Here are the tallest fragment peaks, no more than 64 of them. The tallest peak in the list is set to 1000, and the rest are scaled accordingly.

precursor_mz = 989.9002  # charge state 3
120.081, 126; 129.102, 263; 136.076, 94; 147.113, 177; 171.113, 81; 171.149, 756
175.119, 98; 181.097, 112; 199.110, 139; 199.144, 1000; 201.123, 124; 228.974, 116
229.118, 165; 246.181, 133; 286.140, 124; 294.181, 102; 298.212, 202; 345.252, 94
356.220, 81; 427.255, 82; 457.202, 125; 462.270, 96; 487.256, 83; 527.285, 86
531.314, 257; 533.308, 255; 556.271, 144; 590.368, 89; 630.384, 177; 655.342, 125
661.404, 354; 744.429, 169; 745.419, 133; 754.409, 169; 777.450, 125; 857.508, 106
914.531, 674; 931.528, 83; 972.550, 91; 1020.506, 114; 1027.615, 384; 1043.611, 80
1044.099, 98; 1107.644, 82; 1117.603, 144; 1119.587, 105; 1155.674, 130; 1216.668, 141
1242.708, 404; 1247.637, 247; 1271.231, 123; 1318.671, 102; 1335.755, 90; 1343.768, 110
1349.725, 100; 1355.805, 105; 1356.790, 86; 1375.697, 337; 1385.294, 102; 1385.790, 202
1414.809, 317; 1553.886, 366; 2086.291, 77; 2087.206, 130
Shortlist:
1. VVVEGGNVKPGPPLAPTLSQLGLNVGEVVK - 0.99
Elemental formula: C134H227N35O40 | Theoretical neutral mass: 2966.6805 Da | Cleavages seen: 18 of 29 | Neutral mass: 2966.679 Da | Residues the ladder does not order: G5-N7, K9-L14, P16-L18, G26-E27
Peak identities: y1-H2O at 129.102; y1 at 147.113; internal LG at 171.113; a2 at 171.149; internal PT-H2O at 181.097; internal PT at 199.110; b2 at 199.144; internal LS at 201.123; internal VE at 229.118; y2 at 246.181; internal VEG at 286.140; b3 at 298.212; y3 at 345.252; b4 at 427.255; internal PGPPL at 462.270; internal PTLSQ at 527.285; y5 at 531.314; internal PGPPLA at 533.308; y6 at 630.384; b7 at 655.342; y7 at 744.429; b8 at 754.409; y15^2+ at 777.450; y8 at 857.508; y9 at 914.531; y10 at 1027.615; y22^2+ at 1107.644; y11 at 1155.674; y12 at 1242.708; y26^2+ at 1271.231; y27^2+ at 1335.755; b14 at 1343.768; y28^2+ at 1385.294; y28^2+ iso1 at 1385.790; b15 at 1414.809; y15 at 1553.886

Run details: The sample: organism: Metallosphaera javensis; material: whole cells; treatment: none (host monoculture). The proteins underwent trypsin digestion. Acquisition: HCD on Orbitrap Exploris 480.